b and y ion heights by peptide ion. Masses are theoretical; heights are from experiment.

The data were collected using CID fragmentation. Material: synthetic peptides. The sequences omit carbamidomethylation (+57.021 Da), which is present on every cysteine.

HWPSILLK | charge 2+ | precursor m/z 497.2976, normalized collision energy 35
260.197|2 <y2>
324.146|64 <b2>
373.281|2 <y3>
428.768|6 <y7²⁺>
621.314|2 <b5>
670.450|100 <y6>
734.398|8 <b6>
847.482|8 <b7>
856.529|25 <y7>

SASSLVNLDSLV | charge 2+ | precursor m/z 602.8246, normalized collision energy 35
231.170|3 <y2>
246.108|1 <b3>
318.202|5 <y3>
333.140|1 <b4>
433.229|17 <y4>
446.225|10 <b5>
545.293|96 <b6>
546.313|38 <y5>
659.336|11 <b7>
660.356|100 <y6>
759.425|18 <y7>
772.420|20 <b8>
872.509|2 <y8>
887.447|9 <b9>
959.541|2 <y9>
974.479|7 <b10>
1087.563|22 <b11>

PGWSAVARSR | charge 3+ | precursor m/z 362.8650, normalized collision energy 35
155.081|3 <b2>
330.201|3 <y6²⁺>
341.161|3 <b3>
373.717|14 <y7²⁺>
466.757|50 <y8²⁺>
495.267|100 <y9²⁺>

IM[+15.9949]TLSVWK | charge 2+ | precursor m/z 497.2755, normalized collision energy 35
261.127|16 <b2>
333.192|9 <y2>
362.174|6 <b3>
432.261|13 <y3>
440.733|7 <y7²⁺>
475.258|3 <b4>
519.293|12 <y4>
632.377|12 <y5>
661.359|1 <b6>
733.424|100 <y6>
847.438|1 <b7>
880.460|14 <y7>

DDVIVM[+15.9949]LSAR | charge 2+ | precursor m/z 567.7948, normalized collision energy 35
175.119|3 <y1>
231.061|5 <b2>
246.156|33 <y2>
330.130|46 <b3>
333.188|28 <y3>
403.234|7 <y7²⁺>
443.214|42 <b4>
446.272|22 <y4>
452.768|24 <y8²⁺>
510.281|23 <y9²⁺>
542.282|30 <b5>
593.308|39 <y5>
689.317|15 <b6>
692.376|100 <y6>
802.401|20 <b7>
805.460|64 <y7>
889.434|44 <b8>
904.528|7 <y8>
960.471|5 <b9>